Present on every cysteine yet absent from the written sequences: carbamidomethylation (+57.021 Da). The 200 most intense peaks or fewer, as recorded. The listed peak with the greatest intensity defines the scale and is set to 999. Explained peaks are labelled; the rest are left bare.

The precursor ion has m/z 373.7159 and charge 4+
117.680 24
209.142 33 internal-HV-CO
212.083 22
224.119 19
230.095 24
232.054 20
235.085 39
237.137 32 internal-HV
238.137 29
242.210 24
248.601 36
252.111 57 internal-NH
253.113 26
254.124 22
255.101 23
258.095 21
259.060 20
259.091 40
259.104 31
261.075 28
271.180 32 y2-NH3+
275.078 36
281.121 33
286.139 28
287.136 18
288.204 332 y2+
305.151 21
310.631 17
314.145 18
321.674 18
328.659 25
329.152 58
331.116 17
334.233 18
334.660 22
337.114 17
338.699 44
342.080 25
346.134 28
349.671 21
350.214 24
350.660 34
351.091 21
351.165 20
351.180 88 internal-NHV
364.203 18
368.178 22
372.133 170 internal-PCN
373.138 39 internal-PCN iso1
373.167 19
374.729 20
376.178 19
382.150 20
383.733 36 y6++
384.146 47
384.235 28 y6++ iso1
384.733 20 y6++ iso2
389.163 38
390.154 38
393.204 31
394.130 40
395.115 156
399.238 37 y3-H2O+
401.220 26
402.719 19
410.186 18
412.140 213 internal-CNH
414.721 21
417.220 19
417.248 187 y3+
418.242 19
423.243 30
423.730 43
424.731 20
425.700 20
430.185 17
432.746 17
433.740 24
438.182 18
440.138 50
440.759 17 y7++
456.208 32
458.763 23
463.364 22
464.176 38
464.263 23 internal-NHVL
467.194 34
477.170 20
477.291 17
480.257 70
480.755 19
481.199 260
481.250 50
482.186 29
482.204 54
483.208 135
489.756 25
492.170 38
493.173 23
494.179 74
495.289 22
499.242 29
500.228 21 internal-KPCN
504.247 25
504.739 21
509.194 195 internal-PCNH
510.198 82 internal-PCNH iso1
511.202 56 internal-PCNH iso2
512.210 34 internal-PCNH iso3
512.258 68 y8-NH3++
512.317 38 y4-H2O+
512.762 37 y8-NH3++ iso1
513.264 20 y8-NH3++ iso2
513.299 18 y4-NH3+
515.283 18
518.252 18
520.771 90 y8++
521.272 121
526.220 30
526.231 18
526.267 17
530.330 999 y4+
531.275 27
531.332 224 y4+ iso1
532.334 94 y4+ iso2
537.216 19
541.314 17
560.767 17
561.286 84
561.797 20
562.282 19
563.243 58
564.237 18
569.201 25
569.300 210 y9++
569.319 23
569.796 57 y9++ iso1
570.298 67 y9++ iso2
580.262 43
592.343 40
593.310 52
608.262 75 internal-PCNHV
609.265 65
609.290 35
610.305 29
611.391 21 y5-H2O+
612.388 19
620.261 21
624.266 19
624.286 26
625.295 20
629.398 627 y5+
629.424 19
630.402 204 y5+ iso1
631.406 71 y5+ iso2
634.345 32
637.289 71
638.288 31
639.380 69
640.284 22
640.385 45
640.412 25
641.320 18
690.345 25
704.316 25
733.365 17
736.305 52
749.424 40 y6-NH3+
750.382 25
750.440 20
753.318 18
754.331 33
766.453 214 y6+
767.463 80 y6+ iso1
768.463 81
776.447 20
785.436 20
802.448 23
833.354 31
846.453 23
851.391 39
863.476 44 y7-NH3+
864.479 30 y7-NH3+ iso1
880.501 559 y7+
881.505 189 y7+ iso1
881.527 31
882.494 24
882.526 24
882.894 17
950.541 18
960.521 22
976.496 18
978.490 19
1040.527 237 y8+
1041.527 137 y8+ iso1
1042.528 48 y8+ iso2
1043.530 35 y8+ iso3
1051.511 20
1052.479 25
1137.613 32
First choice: IIKPCNHVLEIR
Estimated confidence: 99%
PTMs: only the fixed ones
Molecular formula: C66H114N20O17S
Calculated monoisotopic mass: 1490.8392 Da
Precursor error: -3.1 ppm
Bonds covered: 8 of 11
Measured neutral mass: 1490.834 Da

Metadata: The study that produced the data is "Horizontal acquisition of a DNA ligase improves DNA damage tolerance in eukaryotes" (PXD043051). The material is from Adineta vaga. Sample conditions: material: whole animal soluble protein extract. Cleaved with trypsin. Run on timsTOF Pro.